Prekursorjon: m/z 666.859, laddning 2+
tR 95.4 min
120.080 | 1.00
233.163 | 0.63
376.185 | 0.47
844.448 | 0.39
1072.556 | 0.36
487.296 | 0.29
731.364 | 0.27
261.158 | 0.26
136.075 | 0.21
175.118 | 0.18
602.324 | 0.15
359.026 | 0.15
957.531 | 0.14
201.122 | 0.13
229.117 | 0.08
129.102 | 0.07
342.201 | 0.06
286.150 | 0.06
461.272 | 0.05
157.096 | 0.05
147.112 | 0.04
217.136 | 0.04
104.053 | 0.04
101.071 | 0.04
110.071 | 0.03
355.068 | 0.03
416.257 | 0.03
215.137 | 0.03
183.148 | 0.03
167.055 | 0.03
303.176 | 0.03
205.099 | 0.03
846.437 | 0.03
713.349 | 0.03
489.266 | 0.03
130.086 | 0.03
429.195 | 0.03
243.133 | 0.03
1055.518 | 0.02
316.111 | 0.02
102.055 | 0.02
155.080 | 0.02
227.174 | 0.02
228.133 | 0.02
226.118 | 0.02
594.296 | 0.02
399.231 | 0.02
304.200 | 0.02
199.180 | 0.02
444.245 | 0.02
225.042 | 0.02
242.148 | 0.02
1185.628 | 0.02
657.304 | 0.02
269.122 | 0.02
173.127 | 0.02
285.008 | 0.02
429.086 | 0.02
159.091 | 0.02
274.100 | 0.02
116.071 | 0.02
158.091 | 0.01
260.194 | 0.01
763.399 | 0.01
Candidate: FLDILEDALQR
Confidence: 0.99
Modifications: none
Calculated monoisotopic mass: 1331.7085 Da
Explained intensity: 81%
Bond coverage: 9 of 10
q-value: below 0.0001
From protein: Plasmid stabilization system protein (NITMOv2_1885, A0A0K2GBH6)
Protein's organism: Nitrospira moscoviensis
Measured neutral mass: 1331.703 Da
Residues the ladder does not order: F1-L2
What each peak is: 101.071 is immonium Q | 102.055 is immonium E | 120.080 is immonium F | 158.091 is y1-NH3 | 175.118 is y1 | 199.180 is internal-IL-CO | 201.122 is internal-LD-CO | 215.137 is internal-LE-CO | 227.174 is internal-IL | 229.117 is internal-LD | 233.163 is a2 | 242.148 is internal-LQ | 243.133 is internal-LE | 261.158 is b2 | 286.150 is y2-NH3 | 303.176 is y2 | 316.111 is internal-EDA | 342.201 is internal-LDI | 376.185 is b3 | 399.231 is y3-NH3 | 416.257 is y3 | 429.195 is internal-LEDA | 461.272 is a4 | 487.296 is y4 | 489.266 is b4 | 602.324 is y5 | 713.349 is y6-H2O | 731.364 is y6 | 844.448 is y7 | 957.531 is y8 | 1072.556 is y9

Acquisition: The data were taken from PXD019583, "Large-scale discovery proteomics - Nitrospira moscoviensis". The sample was obtained from Nitrospira moscoviensis. Experimental condition: run type: fraction series; strain: M-1; genome: NZ_CP011801.1; material: cells; medium: NOB mineral salts medium with nitrite; setting: membrane bioreactor, steady state; extract: soluble protein fraction, high pH reversed-phase fractionated; fraction: high pH fraction 6. Enzyme: trypsin. MS/MS acquired on Q Exactive.